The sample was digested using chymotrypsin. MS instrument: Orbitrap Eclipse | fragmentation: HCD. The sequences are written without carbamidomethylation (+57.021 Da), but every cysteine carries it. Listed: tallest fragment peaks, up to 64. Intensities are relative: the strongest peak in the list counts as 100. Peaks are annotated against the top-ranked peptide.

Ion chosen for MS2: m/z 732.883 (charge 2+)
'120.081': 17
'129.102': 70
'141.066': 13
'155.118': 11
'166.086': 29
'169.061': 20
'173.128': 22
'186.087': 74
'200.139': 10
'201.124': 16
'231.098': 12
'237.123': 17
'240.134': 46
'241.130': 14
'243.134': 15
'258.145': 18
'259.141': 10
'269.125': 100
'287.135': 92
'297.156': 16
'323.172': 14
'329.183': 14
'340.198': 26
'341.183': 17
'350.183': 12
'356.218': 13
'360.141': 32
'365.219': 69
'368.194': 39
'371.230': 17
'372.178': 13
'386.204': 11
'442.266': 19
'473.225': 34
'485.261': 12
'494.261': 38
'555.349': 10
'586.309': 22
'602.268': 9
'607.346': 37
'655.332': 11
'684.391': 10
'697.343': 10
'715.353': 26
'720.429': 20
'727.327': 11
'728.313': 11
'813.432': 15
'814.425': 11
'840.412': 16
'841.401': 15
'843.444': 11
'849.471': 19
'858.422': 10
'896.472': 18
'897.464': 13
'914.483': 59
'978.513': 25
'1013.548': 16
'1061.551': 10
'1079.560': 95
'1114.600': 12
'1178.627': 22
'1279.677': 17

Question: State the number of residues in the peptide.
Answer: Length: 13 residues.

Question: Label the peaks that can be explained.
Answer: 166.086 y1 +F; 237.123 y2 +A; 365.219 y3 +K; 494.261 y4 +E; 607.346 y5 +L; 720.429 y6 +I; 849.471 y7 +E; 978.513 y8 +E; 1079.560 y9 +T; 1178.627 y10 +V; 1279.677 y11 +T; 186.087 b2 +AN; 287.135 b3 +T; 386.204 b4 +V; 858.422 b8; 1061.551 y9-18; 169.061 b2-17; 269.125 b3-18; 368.194 b4-18; 727.327 b7-18; 728.313 b7-17; 840.412 b8-18; 841.401 b8-17; 259.141 a3; 173.128 internal TV-28; 200.139 internal KA; 201.124 internal TV; 231.098 internal TE; 240.134 internal EK-18; 243.134 internal EI; 258.145 internal EK; 329.183 internal EKA; 356.218 internal EIL; 360.141 internal TEE; 371.230 internal LEK; 372.178 internal EEI; 442.266 internal LEKA; 473.225 internal TEEI; 485.261 internal EEIL; 120.081 imm(F)

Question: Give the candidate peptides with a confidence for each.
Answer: ANTVTEEILEKAF (prob. 0.99)

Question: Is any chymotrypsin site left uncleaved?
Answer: Uncut after L9; total 1.

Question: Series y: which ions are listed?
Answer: y1, y2, y3, y4, y5, y6, y7, y8, y9, y10 and y11.